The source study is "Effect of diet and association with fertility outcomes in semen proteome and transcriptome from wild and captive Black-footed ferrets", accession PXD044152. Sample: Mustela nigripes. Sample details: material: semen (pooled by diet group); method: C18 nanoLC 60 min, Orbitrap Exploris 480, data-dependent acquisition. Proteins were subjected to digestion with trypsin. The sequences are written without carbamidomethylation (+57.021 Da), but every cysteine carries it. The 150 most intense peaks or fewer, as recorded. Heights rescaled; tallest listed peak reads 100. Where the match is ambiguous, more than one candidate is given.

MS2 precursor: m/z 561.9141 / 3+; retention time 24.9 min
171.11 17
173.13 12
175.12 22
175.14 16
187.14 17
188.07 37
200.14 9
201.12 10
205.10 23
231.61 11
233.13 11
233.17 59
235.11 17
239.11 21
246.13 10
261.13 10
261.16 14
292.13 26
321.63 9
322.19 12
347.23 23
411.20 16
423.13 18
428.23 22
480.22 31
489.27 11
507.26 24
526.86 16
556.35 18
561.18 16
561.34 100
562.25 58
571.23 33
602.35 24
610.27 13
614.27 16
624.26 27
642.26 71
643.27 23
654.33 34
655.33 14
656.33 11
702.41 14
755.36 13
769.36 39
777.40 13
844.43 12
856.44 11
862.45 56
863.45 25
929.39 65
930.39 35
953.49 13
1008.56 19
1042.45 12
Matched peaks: 347.23 y3, 507.26 y4, 654.33 y5, 769.36 y6, 929.39 y7, 1042.45 y8, 239.11 b2, 411.20 b4, 571.23 b5, 642.26 b6, 321.63 b6++, 755.36 b7, 624.26 b6-H2O, 614.27 a6, 423.13 internal CDF, 643.27 b6 isotope, 655.33 y5 isotope, 656.33 y5 2nd isotope, 930.39 y7 isotope
Peptide: HTATCALCDFCSLK, 0.99
Modifications: only the fixed ones
Formula: C69H110N20O23S3
Theoretical neutral mass: 1682.7215 Da
Intensity explained: 38%
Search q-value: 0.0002
Precursor neutral mass: 1682.720 Da
Residues the ladder does not order: H1-T2, A3-T4, S12-K14